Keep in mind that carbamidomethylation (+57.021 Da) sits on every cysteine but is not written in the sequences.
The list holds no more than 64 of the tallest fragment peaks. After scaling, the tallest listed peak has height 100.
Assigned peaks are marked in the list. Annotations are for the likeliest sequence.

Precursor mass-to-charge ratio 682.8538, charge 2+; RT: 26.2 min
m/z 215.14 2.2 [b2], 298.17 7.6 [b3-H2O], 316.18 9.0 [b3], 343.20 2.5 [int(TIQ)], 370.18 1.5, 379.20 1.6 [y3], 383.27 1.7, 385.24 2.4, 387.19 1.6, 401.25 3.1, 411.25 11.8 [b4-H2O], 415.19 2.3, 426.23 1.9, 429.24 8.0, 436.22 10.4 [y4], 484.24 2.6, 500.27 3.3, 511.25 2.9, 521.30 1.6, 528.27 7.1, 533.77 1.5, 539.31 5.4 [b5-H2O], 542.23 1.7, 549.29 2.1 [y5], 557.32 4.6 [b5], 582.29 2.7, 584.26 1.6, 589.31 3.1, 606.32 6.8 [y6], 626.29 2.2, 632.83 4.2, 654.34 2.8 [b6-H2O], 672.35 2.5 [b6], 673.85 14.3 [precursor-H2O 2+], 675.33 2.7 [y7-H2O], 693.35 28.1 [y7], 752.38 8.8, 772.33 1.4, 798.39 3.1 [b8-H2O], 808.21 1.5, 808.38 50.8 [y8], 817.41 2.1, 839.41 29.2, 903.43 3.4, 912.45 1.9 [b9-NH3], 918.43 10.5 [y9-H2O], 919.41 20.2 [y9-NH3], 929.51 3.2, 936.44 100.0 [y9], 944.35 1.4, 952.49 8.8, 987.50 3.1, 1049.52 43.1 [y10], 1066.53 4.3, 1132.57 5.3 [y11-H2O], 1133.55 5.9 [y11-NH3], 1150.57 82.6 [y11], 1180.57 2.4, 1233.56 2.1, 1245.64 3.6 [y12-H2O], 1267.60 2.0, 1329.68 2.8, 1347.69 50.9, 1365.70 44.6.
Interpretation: TLTIQDSGIGMTK - confident
Mods: none
Formula: C57H101N15O21S
Calculated mass: 1363.7017 Da
Intensity explained: 66%
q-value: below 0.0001
From protein: Histidine kinase/HSP90-like ATPase domain-containing protein (PDIGIT_LOCUS8746, A0A9W4XS87)
Precursor neutral mass: 1363.693 Da

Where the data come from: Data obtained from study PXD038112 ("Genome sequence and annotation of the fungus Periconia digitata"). The sample was taken from Periconia digitata. Experimental condition: strain: Y3 (CNCM I-4278); material: mycelium. The digesting enzyme was trypsin. Acquisition instrument: timsTOF Pro.